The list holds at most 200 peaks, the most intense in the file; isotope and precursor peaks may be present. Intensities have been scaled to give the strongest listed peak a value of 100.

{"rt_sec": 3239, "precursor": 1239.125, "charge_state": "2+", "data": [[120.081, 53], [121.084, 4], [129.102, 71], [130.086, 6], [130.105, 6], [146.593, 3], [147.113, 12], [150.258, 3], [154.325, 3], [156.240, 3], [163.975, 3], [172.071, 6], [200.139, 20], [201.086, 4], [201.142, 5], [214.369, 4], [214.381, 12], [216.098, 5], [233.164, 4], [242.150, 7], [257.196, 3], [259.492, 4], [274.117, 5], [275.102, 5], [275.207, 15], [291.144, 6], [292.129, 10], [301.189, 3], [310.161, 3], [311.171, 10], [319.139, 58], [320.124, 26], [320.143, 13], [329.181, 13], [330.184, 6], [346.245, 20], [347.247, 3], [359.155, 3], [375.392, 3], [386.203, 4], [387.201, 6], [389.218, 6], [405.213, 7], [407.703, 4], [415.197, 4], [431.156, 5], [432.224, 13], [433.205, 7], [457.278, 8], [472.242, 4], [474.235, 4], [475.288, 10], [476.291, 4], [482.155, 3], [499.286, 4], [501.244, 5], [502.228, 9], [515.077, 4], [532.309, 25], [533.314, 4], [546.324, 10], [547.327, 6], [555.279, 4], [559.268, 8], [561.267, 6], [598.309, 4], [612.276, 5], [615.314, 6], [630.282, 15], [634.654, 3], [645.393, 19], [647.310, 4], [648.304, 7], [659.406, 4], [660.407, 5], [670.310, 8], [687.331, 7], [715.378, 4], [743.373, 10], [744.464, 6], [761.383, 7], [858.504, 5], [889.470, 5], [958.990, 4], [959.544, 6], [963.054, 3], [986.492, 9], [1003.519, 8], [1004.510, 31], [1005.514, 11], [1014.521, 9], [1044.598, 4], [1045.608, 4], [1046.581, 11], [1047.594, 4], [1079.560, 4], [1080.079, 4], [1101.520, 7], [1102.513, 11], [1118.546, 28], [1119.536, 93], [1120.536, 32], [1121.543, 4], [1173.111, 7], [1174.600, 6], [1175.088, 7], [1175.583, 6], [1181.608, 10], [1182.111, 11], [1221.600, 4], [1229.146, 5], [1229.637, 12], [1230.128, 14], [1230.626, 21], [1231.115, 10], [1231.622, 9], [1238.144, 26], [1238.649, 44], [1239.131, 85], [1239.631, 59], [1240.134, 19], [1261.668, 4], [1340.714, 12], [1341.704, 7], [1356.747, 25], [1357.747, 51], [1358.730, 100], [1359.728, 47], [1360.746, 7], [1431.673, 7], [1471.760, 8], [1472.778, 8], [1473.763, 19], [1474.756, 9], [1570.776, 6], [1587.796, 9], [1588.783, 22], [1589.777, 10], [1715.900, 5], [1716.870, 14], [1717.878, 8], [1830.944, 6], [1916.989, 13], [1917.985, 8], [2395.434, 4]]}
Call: N(+0.98)GFIQSLKDDPSQSTNVLGEAKK [medium] / NGFIQ(+0.98)SLKDDPSQSTNVLGEAKK [very low]
The site of the modification is ambiguous.
Organism: Staphylococcus aureus
Measured neutral mass: 2476.235 Da
Marked peaks, taking the likeliest candidate:
- 120.08: immonium F
- 121.08: immonium F 13C
- 129.10: y1-H2O
- 130.09: y1-NH3
- 130.11: y1-H2O 13C
- 147.11: y1
- 200.14: AK internal
- 201.09: EA internal
- 201.14: AK internal 13C
- 216.10: QS internal
- 242.15: IQ internal
- 257.20: y2-H2O
- 275.21: y2
- 292.13: a3
- 311.17: IQS-H2O internal
- 320.12: b3
- 329.18: IQS internal
- 330.18: IQS internal 13C
- 346.25: y3
- 347.25: y3 13C
- 359.16: KDD internal
- 386.20: GEAK internal
- 389.22: FIQ internal
- 405.21: a4
- 415.20: b4-H2O
- 433.21: b4
- 457.28: y4-H2O
- 472.24: LKDD internal
- 475.29: y4
- 476.29: y4 13C
- 532.31: y5
- 533.31: y5 13C
- 561.27: b5
- 630.28: b6-H2O
- 645.39: y6
- 648.30: b6
- 743.37: b7-H2O
- 744.46: y7
- 761.38: b7
- 858.50: y8
- 889.47: b8
- 958.99: y18^2
- 959.54: y9
- 986.49: b9-H2O
- 1004.51: b9
- 1005.51: b9 13C
- 1014.52: y19-NH3^2
- 1046.58: y10
- 1079.56: y20^2
- 1101.52: b10-H2O
- 1102.51: b10-NH3
- 1119.54: b10
- 1120.54: b10 13C
- 1121.54: b10 13C2
- 1173.11: y22-NH3^2
- 1181.61: y22^2
- 1182.11: y22^2 13C
- 1239.13: precursor^2
- 1239.63: precursor^2 13C
- 1240.13: precursor^2 13C2
- 1261.67: y12
- 1340.71: y13-H2O
- 1358.73: y13
- 1359.73: y13 13C
- 1431.67: b13
- 1473.76: y14
- 1474.76: y14 13C
- 1570.78: y15-H2O
- 1588.78: y15
- 1589.78: y15 13C
- 1716.87: y16
- 1717.88: y16 13C
- 1916.99: y18
- 1917.99: y18 13C

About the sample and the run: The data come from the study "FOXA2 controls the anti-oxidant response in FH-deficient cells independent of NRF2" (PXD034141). The sample was taken from Mus musculus. Enzyme used for proteolysis: trypsin. Spectra were acquired by HCD fragmentation; the instrument was Q Exactive HF.